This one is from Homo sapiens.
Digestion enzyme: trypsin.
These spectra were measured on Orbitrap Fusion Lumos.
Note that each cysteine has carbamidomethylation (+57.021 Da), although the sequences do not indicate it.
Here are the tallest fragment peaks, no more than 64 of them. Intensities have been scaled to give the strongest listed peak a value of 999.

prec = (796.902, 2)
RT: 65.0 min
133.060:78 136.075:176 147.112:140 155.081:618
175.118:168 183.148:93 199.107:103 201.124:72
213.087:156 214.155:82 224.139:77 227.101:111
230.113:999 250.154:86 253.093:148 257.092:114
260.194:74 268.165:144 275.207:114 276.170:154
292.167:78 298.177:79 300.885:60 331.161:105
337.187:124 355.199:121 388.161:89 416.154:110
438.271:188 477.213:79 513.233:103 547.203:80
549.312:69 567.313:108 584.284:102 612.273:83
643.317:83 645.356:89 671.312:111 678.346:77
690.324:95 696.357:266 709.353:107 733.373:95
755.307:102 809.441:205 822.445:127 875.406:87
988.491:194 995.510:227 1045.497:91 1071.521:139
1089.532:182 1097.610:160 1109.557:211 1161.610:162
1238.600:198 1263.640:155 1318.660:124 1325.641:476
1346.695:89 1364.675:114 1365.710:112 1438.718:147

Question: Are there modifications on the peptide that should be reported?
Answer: No modification to report.

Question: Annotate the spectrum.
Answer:
m/z 147.112: y1 +K
m/z 275.207: y2 +K
m/z 438.271: y3 +Y
m/z 567.313: y4 +E
m/z 696.357: y5 +E
m/z 809.441: y6 +I
m/z 995.510: y7 +W
m/z 1109.557: y8 +N
m/z 1238.600: y9 +E
m/z 1325.641: y10 +S
m/z 1438.718: y11 +L
m/z 155.081: b2 +GP
m/z 268.165: b3 +L
m/z 355.199: b4 +S
m/z 678.346: y5-H2O
m/z 250.154: b3-H2O
m/z 337.187: b4-H2O
m/z 298.177: int(PLS)
m/z 136.075: Y immonium

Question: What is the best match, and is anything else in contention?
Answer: GPLSENWIEEYKK
P(correct): 99%

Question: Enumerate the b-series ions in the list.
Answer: b2, b3 and b4.

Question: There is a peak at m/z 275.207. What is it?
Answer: m/z 275.207 = y2; the last 2 residues (KK), charge 1+.